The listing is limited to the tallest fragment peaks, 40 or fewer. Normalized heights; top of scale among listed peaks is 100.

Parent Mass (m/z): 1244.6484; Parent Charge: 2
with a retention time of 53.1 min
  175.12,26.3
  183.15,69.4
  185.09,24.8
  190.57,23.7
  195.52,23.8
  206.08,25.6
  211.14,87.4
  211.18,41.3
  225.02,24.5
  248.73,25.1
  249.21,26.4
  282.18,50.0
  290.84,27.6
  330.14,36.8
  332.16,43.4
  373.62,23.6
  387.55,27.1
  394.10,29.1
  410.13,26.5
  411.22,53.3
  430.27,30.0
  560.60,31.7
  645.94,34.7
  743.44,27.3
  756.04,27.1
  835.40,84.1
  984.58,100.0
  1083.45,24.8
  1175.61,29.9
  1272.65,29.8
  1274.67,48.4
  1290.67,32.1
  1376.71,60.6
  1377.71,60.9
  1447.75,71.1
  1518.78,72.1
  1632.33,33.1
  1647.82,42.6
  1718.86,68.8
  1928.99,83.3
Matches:
#1 TTFPLPLAEAASW(kyn)DLQAIELAAR, 40%
Neutral mass: 2487.282 Da
Marked peaks: y1 at 175.12 | y4 at 430.27 | y7 at 743.44 | y9 at 984.58 | y12 at 1376.71 | y13 at 1447.75 | y14 at 1518.78 | y15 at 1647.82 | y16 at 1718.86 | y18 at 1928.99 | y11-NH3 at 1272.65 | b2-H2O at 185.09 | b3-H2O at 332.16 | int PLA at 282.18 | int PLAE at 411.22 | y12 isotope at 1377.71

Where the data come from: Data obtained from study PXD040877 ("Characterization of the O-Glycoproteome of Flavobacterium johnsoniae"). The biological source of the sample is Flavobacterium johnsoniae UW101. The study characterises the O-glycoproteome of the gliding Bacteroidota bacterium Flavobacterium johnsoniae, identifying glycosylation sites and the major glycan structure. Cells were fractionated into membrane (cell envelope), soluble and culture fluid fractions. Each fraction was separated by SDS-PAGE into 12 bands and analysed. The sample: strain: UW101; material: soluble fraction; extract: SDS-PAGE gel bands, trypsin digest. For digestion, trypsin was used. Measurements were performed with Orbitrap Fusion Lumos as the instrument.